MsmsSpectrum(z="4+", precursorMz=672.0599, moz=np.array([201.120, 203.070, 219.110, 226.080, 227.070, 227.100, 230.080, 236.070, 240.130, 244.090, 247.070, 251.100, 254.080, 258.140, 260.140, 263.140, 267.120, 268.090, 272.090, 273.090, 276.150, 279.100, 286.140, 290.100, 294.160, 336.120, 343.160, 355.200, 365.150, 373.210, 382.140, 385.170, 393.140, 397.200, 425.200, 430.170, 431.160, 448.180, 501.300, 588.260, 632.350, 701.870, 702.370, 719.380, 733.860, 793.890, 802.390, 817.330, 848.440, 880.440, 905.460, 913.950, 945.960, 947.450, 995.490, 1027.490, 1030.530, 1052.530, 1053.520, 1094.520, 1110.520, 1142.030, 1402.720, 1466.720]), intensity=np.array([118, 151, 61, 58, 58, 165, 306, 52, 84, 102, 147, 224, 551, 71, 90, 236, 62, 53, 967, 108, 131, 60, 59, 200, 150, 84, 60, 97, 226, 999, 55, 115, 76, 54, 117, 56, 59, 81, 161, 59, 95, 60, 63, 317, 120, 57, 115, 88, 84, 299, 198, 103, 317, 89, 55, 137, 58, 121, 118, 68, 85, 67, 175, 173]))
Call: DSSLGGDYMGVHPM[Oxidation]GLFWSMKPEK
Posterior probability: 99%
Competing matches: none
Modifications: oxidation on M14; Formula: C119H177N29O36S3; Error: +1.2 ppm; Cleavages seen: 14 of 23; Order not shown by the fragments: D1-S2, G5-D7, G10-V11, P13-L16, P22-K24
Explained peaks: y3 at 373.210, b3-H2O at 272.090, y16++ at 945.960, y6 at 719.380, int. GGD at 230.080, y15++ at 880.440, b3 at 290.100, y7 at 905.460, y12-CH4SO at 1402.720, y12 at 1466.720, y4 at 501.300, b2 at 203.070, int. GVH at 294.160, y17++ at 1027.490, y8 at 1052.530, y12++ at 733.860, int. MGVH at 425.200, b4-H2O at 385.170, y13++ at 802.390, y3-H2O at 355.200, y5 at 632.350, y15-CH4SO++ at 848.440, int. GDY at 336.120, int. GGDY at 393.140, y20++ at 1142.030, y12-CH4SO++ M+1 at 702.370, int. DY at 279.100, int. LGGD at 343.160, y12-CH4SO++ at 701.870, y13-NH3++ at 793.890, y17-CH4SO++ at 995.490

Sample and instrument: The sample under study is from Rattus norvegicus. The protease used was trypsin. Instrument for these spectra: Q Exactive HF-X.